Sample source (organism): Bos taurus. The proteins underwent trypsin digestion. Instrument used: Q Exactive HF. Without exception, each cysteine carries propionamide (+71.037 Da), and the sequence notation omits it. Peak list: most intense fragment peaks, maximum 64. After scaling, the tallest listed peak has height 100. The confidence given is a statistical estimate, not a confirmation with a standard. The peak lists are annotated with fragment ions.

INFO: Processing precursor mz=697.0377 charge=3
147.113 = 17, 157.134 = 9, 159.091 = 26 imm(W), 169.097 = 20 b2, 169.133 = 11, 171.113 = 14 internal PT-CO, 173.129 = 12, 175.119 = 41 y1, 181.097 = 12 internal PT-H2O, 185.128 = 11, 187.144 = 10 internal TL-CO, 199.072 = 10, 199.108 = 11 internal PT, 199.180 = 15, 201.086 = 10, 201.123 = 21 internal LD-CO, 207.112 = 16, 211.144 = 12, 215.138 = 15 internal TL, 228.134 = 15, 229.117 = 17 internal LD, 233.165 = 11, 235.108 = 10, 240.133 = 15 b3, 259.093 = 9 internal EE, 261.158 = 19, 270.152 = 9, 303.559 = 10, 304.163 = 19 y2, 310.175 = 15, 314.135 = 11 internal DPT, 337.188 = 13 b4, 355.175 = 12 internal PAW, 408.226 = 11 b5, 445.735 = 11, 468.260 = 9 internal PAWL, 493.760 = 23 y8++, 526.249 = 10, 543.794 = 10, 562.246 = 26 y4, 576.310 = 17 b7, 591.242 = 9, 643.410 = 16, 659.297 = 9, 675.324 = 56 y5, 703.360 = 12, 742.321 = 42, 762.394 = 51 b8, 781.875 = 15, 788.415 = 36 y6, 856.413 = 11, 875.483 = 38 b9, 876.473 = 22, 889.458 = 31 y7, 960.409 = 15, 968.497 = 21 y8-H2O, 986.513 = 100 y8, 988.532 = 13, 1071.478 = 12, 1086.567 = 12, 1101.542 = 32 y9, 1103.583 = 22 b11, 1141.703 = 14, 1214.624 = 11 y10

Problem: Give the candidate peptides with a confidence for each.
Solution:
* APAPAPAWLLDPTLLEEER (99%)
Likely also present: AAFDDAIAELDTLSEESYK (3+, m/z 696.66): y1 147.113, y2 310.175, y4 526.249, b6 591.242, y6 742.321, y9 1071.478